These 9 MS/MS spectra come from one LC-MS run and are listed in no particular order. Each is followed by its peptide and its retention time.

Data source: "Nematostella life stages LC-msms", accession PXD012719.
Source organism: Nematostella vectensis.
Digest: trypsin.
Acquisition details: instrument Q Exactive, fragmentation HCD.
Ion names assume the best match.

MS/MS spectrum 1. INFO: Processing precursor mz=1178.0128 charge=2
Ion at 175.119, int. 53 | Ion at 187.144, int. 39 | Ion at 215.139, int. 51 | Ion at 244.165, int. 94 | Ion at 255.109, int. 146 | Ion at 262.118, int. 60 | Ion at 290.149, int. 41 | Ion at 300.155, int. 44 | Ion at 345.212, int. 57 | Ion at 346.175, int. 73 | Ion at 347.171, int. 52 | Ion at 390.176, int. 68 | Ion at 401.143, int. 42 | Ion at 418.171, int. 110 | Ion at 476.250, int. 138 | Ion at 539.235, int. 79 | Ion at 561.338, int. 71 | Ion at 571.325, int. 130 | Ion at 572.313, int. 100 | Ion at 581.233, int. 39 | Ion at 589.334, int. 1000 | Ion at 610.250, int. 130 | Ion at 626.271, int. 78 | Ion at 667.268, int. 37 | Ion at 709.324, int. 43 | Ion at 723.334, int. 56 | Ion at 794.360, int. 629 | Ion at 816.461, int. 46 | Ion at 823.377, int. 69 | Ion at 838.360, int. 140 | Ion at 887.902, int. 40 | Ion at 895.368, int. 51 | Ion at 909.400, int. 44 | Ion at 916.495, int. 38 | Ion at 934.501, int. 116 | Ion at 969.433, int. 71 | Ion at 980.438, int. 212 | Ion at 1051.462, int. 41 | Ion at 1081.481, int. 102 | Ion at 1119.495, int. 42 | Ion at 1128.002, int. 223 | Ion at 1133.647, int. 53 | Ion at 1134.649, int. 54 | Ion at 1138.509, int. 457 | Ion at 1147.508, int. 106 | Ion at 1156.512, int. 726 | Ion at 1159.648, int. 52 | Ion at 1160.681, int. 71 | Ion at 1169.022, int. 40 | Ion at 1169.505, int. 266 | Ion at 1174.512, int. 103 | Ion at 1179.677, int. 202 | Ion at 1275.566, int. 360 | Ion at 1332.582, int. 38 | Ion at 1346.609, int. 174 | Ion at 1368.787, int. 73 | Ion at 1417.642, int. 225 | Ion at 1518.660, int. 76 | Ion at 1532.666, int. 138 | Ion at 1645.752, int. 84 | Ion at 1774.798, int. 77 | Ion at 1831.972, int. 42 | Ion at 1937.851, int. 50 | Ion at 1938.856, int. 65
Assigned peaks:
* 175.119 = y1
* 255.109 = b3
* 300.155 = int(LDA)
* 390.176 = a4
* 418.171 = b4
* 539.235 = y4
* 581.233 = b5
* 610.250 = int(PGYYE)
* 626.271 = y5
* 709.324 = y13^2+
* 723.334 = int(PGYYEL)
* 794.360 = y7
* 887.902 = y16^2+
* 969.433 = y17^2+
* 980.438 = y8
* 1081.481 = y9
* 1119.495 = y20-17^2+
* 1128.002 = y20^2+
* 1138.509 = y10
* 1169.505 = prec-17^2+
* 1275.566 = y11
* 1346.609 = y12
* 1417.642 = y13
* 1532.666 = y14
* 1645.752 = y15
* 1774.798 = y16
* 1937.851 = y17
* 1938.856 = y17 isotope
Proposed sequence: [+43.0058]-GPGYYELDAAHGTWPASGFC[+57.0215]R
ID confidence: 0.85
Recorded at 110.5 min

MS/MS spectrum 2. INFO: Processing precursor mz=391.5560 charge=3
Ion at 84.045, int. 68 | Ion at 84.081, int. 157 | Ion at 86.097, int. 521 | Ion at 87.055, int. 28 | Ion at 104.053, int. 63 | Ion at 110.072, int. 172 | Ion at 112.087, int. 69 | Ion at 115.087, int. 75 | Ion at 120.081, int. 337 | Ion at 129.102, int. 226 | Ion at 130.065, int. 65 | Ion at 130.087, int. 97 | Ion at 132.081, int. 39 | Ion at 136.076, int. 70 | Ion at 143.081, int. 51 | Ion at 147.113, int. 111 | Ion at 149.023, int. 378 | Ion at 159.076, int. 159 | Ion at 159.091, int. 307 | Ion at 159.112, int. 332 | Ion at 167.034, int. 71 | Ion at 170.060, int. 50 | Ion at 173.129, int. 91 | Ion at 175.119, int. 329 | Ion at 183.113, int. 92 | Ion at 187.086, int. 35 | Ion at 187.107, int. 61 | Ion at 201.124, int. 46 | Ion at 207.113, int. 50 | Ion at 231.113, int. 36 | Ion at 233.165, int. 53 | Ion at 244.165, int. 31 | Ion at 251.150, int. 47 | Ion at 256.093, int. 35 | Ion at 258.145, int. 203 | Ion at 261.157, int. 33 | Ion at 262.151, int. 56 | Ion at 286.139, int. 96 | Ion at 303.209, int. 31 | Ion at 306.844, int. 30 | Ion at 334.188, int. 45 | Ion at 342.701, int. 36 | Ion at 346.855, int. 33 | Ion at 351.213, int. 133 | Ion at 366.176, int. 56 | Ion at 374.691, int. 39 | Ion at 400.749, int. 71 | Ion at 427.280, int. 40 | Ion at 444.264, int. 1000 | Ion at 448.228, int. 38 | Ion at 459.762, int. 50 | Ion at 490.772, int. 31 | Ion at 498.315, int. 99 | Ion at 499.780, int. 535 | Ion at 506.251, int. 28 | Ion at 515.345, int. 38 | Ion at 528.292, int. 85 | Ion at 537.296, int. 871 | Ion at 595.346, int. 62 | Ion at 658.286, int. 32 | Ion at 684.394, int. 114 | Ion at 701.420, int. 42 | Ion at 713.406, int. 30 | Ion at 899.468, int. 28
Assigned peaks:
* 86.097 = imm L/I
* 112.087 = imm R-17
* 159.091 = imm W
* 159.112 = int(SV-28)
* 175.119 = y1
* 187.107 = int(SV)
* 258.145 = a2
* 286.139 = b2
* 342.701 = y5-17^2+
* 351.213 = y5^2+
* 400.749 = y6^2+
* 427.280 = y3-17
* 444.264 = y7^2+
* 490.772 = b8-18^2+
* 498.315 = y4-17
* 499.780 = b8^2+
* 515.345 = y4
* 528.292 = y8-18^2+
* 537.296 = y8^2+
* 684.394 = y5-17
* 701.420 = y5
Proposed sequence: VE[+57.0215]SVWALRR
ID confidence: 0.85
Recorded at 57.8 min

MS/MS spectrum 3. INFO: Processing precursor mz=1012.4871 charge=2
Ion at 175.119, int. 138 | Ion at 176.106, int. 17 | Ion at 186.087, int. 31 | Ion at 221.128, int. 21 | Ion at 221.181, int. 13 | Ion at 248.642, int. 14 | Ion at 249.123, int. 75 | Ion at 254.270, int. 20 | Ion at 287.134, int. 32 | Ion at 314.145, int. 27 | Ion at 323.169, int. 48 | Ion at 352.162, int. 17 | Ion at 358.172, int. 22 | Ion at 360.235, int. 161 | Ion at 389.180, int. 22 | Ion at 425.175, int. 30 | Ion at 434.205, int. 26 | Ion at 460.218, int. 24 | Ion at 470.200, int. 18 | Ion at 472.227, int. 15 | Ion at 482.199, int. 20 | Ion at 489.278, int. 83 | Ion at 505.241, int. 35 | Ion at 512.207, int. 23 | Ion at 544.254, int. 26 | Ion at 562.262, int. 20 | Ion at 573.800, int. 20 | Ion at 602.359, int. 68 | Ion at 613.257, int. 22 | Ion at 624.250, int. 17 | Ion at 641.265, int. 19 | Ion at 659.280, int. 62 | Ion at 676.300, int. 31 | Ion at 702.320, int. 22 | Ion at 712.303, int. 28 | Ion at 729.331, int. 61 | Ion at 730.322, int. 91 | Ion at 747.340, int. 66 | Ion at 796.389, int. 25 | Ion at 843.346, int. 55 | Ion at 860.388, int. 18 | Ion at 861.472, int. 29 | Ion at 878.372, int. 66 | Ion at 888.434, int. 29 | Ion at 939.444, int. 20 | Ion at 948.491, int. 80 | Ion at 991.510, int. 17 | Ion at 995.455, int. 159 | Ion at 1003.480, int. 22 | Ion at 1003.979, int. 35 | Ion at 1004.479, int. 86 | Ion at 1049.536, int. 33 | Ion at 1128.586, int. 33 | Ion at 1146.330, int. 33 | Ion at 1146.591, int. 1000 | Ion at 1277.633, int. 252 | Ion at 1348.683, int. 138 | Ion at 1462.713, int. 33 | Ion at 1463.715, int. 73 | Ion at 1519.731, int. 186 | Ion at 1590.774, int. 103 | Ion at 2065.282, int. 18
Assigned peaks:
* 175.119 = y1
* 186.087 = int(GQ)
* 221.128 = a2
* 249.123 = b2
* 287.134 = int(TGQ)
* 314.145 = int(GQAG)
* 358.172 = int(TGQA)
* 360.235 = y2
* 434.205 = b4
* 489.278 = y3
* 505.241 = b5
* 544.254 = b6-18
* 562.262 = b6
* 573.800 = y9^2+
* 602.359 = y4
* 659.280 = b7-17
* 676.300 = b7
* 729.331 = b8-18
* 730.322 = b8-17
* 747.340 = b8
* 861.472 = y6
* 878.372 = b9
* 888.434 = y16^2+
* 948.491 = y7
* 1003.480 = prec-18^2+
* 1003.979 = prec-17^2+
* 1049.536 = y8
* 1128.586 = y9-18
* 1146.591 = y9
* 1277.633 = y10
* 1348.683 = y11
* 1462.713 = y12
* 1519.731 = y13
* 1590.774 = y14
Proposed sequence: FTGQAGNAMPTSC[+57.0215]VLEK[+57.0215]R
ID confidence: 0.90
Recorded at 62.5 min

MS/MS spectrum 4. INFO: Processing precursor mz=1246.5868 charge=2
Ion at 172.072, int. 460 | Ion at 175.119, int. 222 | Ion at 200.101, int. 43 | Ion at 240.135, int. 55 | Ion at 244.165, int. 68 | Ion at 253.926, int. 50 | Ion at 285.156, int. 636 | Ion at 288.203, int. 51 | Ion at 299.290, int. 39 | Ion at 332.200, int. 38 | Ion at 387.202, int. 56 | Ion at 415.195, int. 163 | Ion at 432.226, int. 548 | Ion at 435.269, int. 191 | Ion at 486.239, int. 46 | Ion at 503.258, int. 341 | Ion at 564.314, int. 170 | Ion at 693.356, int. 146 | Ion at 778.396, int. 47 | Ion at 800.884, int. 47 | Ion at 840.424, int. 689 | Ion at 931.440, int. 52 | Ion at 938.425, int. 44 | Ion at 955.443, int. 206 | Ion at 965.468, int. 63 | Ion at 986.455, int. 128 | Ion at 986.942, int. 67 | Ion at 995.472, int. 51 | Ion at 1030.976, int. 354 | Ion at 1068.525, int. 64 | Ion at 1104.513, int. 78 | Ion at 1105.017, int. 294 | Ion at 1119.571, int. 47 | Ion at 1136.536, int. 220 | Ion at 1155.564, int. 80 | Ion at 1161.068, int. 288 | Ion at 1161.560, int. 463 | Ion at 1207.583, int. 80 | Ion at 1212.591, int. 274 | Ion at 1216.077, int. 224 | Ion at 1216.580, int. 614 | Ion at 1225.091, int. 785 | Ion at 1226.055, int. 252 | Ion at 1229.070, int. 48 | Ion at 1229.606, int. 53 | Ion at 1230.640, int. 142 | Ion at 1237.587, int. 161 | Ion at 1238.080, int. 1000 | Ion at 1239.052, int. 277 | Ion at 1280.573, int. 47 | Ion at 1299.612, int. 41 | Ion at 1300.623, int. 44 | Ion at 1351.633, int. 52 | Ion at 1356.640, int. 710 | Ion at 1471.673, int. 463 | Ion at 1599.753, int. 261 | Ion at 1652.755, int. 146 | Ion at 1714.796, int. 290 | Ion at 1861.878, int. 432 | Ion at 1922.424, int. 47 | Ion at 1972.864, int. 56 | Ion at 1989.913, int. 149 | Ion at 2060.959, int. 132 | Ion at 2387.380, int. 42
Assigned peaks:
* 172.072 = b1
* 175.119 = y1
* 200.101 = int(AQ)
* 285.156 = b2
* 288.203 = y2
* 332.200 = int(LFA)
* 415.195 = b3-17
* 432.226 = b3
* 435.269 = y3
* 486.239 = b4-17
* 503.258 = b4
* 564.314 = y4
* 693.356 = y5
* 778.396 = b6
* 840.424 = y6
* 931.440 = y16^2+
* 938.425 = y7-17
* 955.443 = y7
* 986.455 = y17-18^2+
* 986.942 = y17-17^2+
* 995.472 = y17^2+
* 1030.976 = y18^2+
* 1068.525 = y8
* 1104.513 = y19^2+
* 1136.536 = b9
* 1155.564 = y9
* 1161.068 = y20^2+
* 1161.560 = y20^2+ isotope
* 1212.591 = y10
* 1237.587 = prec-18^2+
* 1238.080 = prec-17^2+
* 1280.573 = b11
* 1299.612 = y11
* 1300.623 = y11 isotope
* 1356.640 = y12
* 1471.673 = y13
* 1599.753 = y14
* 1652.755 = b15
* 1714.796 = y15
* 1861.878 = y16
* 1972.864 = y17-17
* 1989.913 = y17
* 2060.959 = y18
Proposed sequence: [+43.0058]-QLFAQFDKDGSGSLDFEEFLR
ID confidence: 0.90
Recorded at 151.2 min

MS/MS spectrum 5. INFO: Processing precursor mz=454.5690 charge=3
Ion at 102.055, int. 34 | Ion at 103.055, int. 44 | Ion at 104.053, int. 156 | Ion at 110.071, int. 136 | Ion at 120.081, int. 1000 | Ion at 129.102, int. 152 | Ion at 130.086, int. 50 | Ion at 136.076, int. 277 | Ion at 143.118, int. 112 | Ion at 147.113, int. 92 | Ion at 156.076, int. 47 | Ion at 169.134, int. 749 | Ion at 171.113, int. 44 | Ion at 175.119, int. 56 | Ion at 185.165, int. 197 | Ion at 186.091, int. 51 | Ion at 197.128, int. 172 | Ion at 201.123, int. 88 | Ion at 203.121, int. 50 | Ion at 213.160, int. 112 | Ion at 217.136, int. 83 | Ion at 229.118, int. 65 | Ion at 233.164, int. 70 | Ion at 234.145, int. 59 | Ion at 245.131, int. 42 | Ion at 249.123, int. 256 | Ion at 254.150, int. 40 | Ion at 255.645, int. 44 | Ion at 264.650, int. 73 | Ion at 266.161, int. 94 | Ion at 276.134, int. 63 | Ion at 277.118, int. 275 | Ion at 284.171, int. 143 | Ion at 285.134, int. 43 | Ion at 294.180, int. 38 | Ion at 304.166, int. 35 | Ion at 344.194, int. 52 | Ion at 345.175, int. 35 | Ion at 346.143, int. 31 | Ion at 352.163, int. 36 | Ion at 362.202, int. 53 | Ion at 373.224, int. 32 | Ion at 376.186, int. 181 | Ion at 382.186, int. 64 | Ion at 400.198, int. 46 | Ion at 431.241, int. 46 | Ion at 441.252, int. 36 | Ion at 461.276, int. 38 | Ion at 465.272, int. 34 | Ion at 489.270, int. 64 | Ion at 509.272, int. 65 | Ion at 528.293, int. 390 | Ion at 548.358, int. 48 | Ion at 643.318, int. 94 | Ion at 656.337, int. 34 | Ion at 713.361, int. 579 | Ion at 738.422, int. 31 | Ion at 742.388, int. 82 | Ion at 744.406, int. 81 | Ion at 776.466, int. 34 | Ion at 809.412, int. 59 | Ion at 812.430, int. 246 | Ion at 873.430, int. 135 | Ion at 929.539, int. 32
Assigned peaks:
* 102.055 = imm E
* 104.053 = imm M
* 110.071 = imm H
* 120.081 = imm F
* 129.102 = y1-18
* 130.086 = y1-17
* 147.113 = y1
* 185.165 = int(VI-28)
* 201.123 = int(EV-28)
* 213.160 = int(VI)
* 217.136 = int(IM-28)
* 229.118 = int(EV)
* 245.131 = int(IM)
* 249.123 = a2
* 264.650 = y4^2+
* 266.161 = y2-18
* 277.118 = b2
* 284.171 = y2
* 285.134 = int(FH)
* 346.143 = int(MVD)
* 376.186 = b3
* 382.186 = int(PFH)
* 431.241 = y3
* 461.276 = a4
* 489.270 = b4
* 528.293 = y4
* 643.318 = y5
* 742.388 = y6
* 873.430 = y7
Proposed sequence: FEVIMVDPFHK
ID confidence: 0.99
Recorded at 102.3 min

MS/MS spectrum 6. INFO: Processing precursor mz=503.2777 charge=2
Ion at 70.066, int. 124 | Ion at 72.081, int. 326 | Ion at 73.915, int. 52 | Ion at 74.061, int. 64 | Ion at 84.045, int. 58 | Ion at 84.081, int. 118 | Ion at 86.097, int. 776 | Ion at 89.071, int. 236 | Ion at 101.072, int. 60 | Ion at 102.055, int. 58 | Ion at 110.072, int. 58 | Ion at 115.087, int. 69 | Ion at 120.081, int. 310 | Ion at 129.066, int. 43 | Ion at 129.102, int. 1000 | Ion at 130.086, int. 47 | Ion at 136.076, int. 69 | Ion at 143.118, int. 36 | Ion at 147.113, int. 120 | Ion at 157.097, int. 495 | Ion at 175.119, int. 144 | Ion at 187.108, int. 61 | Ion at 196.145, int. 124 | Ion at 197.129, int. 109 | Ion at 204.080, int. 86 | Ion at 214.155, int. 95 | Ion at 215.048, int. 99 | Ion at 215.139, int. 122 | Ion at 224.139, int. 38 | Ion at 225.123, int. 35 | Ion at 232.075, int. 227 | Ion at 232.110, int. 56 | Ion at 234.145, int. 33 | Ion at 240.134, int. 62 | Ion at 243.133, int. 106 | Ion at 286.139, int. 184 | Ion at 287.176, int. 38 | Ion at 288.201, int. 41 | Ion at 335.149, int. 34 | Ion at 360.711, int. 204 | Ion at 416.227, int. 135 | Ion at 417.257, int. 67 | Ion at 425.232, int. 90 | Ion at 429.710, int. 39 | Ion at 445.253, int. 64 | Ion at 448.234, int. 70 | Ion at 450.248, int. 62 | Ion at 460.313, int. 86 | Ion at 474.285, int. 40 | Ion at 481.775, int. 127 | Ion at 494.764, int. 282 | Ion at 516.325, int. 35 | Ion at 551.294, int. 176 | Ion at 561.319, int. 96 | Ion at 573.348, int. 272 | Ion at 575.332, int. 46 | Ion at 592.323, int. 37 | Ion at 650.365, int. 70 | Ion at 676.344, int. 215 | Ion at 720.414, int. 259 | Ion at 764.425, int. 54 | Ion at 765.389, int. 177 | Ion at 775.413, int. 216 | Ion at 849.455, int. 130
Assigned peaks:
* 72.081 = imm V
* 84.045 = imm E-18
* 84.081 = imm K-17
* 86.097 = imm L/I
* 102.055 = imm E
* 120.081 = imm F
* 129.102 = a1
* 130.086 = y1-17
* 147.113 = y1
* 157.097 = b1
* 286.139 = b2
* 287.176 = y5^2+
* 360.711 = y6^2+
* 416.227 = y7-18^2+
* 417.257 = y3
* 425.232 = y7^2+
* 494.764 = prec-17^2+
* 516.325 = y4
* 573.348 = y5
* 720.414 = y6
* 849.455 = y7
Proposed sequence: [+43.0058]-IEFGVNRK
ID confidence: 0.90
Recorded at 65.0 min

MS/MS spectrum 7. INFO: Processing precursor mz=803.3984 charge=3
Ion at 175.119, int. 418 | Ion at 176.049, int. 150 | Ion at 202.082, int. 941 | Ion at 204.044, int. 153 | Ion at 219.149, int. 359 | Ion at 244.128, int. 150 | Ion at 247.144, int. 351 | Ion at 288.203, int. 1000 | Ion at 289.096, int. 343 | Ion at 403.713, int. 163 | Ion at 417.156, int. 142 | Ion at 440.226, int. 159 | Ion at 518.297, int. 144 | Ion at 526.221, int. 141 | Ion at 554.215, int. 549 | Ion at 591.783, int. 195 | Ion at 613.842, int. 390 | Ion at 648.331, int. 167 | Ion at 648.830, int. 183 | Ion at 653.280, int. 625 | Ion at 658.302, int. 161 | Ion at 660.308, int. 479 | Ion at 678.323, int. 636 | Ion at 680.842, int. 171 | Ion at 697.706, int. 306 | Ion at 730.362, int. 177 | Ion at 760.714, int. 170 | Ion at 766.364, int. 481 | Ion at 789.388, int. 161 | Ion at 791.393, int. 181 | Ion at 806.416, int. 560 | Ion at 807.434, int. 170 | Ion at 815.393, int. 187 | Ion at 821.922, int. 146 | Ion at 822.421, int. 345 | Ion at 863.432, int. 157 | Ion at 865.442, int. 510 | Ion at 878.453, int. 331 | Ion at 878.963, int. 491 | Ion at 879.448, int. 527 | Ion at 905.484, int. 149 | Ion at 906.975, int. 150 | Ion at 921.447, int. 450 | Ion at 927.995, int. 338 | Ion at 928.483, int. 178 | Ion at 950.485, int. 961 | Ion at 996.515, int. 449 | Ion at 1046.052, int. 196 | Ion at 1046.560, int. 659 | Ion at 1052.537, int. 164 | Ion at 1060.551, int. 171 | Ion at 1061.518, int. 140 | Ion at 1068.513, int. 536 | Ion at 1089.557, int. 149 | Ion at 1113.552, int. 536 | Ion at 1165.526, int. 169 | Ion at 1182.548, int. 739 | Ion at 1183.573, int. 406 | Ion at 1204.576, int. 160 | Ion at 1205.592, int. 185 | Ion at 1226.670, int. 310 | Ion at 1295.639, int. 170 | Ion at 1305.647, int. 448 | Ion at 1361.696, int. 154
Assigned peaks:
* 175.119 = y1
* 244.128 = int(DK)
* 288.203 = y2
* 289.096 = b2
* 403.713 = y6^2+
* 417.156 = b3
* 440.226 = b7^2+
* 518.297 = y4
* 526.221 = a4
* 554.215 = b4
* 591.783 = y9^2+
* 648.331 = y10^2+
* 648.830 = y10^2+ isotope
* 653.280 = b5
* 660.308 = y5-18
* 678.323 = y5
* 760.714 = y18^3+
* 766.364 = b6
* 789.388 = y6-17
* 806.416 = y6
* 821.922 = y13^2+
* 878.453 = y14^2+
* 878.963 = y14^2+ isotope
* 879.448 = b7
* 921.447 = y7
* 927.995 = y15^2+
* 950.485 = b8
* 996.515 = y16^2+
* 1060.551 = y17^2+
* 1068.513 = y8
* 1113.552 = b9
* 1165.526 = y9-17
* 1182.548 = y9
* 1295.639 = y10
Proposed sequence: [+57.0215]-AC[+57.0215]QHVILAYLNFDKC[+57.0215]TELR
ID confidence: 0.85
Recorded at 92.0 min

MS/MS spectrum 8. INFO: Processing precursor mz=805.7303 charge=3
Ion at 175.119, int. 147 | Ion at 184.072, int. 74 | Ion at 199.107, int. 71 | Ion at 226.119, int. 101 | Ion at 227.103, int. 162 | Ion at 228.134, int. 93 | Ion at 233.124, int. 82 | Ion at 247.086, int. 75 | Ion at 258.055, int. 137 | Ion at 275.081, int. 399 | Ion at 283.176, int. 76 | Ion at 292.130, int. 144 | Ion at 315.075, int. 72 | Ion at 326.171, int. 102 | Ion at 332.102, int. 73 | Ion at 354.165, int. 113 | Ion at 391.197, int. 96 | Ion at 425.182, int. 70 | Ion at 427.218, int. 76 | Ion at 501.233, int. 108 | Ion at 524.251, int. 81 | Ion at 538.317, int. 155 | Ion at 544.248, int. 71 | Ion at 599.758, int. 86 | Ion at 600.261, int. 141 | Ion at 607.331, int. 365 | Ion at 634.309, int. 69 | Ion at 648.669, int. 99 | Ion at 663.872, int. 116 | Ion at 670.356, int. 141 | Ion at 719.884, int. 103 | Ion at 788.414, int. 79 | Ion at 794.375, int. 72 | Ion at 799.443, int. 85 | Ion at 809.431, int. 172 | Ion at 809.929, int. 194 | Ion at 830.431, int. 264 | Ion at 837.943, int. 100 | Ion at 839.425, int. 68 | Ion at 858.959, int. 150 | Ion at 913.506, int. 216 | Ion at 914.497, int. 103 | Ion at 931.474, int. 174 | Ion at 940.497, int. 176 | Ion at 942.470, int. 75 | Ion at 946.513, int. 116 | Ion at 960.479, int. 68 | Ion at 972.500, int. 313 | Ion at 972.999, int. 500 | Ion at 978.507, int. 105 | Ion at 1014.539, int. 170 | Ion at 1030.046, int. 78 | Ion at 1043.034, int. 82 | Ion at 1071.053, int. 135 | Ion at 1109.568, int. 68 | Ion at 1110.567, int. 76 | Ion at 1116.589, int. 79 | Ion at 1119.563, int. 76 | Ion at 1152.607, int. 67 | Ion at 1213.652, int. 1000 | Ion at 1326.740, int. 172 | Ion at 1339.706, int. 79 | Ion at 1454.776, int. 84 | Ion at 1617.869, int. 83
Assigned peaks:
* 175.119 = y1
* 199.107 = int(TP)
* 247.086 = a2
* 258.055 = b2-17
* 275.081 = b2
* 283.176 = int(PK[+57.0215])
* 292.130 = int(YQ)
* 315.075 = b3-17
* 332.102 = b3
* 391.197 = int(VYQ)
* 425.182 = int(GGFY)
* 607.331 = y9^2+
* 634.309 = y4
* 663.872 = y10^2+
* 809.431 = y12^2+
* 809.929 = y12^2+ isotope
* 830.431 = y6
* 858.959 = y13^2+
* 931.474 = y7
* 940.497 = y14^2+
* 1071.053 = y17^2+
* 1116.589 = y8
* 1213.652 = y9
* 1326.740 = y10
* 1454.776 = y11
* 1617.869 = y12
Proposed sequence: NC[+57.0215]GGFYVYQLPK[+57.0215]TPVC[+57.0215]WLR
ID confidence: 0.90
Recorded at 113.0 min

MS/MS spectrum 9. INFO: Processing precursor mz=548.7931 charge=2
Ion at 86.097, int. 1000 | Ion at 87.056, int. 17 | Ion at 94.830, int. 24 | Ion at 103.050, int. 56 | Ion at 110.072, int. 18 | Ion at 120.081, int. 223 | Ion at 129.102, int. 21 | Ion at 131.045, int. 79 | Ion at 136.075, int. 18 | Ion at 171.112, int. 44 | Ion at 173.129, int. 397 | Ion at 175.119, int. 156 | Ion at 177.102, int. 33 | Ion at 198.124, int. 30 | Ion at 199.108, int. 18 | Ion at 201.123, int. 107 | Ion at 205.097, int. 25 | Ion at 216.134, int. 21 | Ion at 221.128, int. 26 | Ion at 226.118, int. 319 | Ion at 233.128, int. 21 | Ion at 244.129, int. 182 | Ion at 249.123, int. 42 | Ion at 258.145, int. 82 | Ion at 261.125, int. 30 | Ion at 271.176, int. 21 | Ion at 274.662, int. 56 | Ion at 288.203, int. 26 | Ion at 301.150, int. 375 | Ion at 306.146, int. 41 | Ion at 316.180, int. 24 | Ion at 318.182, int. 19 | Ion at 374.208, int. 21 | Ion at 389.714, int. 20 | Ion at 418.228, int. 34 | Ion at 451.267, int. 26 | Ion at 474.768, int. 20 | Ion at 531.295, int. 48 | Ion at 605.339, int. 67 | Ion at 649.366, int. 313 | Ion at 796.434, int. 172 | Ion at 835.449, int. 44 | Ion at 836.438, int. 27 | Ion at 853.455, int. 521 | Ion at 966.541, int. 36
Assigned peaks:
* 86.097 = imm L/I
* 103.050 = a1
* 120.081 = imm F
* 131.045 = b1
* 136.075 = imm Y
* 171.112 = int(LG)
* 175.119 = y1
* 177.102 = int(GF-28)
* 199.108 = int(TP)
* 205.097 = int(GF)
* 216.134 = a2
* 221.128 = int(FT-28)
* 226.118 = b2-18
* 233.128 = int(PY-28)
* 244.129 = b2
* 249.123 = int(FT)
* 261.125 = int(PY)
* 271.176 = y2-17
* 274.662 = y4^2+
* 288.203 = y2
* 301.150 = b3
* 306.146 = int(GFT)
* 316.180 = y5-18^2+
* 318.182 = int(LGF)
* 374.208 = int(PYL)
* 389.714 = y6-18^2+
* 418.228 = y7-18^2+
* 451.267 = y3
* 474.768 = y8-18^2+
* 531.295 = y4-17
* 649.366 = y5
* 796.434 = y6
* 835.449 = y7-18
* 836.438 = y7-17
* 853.455 = y7
* 966.541 = y8
Proposed sequence: [+43.0058]-SLGFTPYLR
ID confidence: 0.90
Recorded at 116.2 min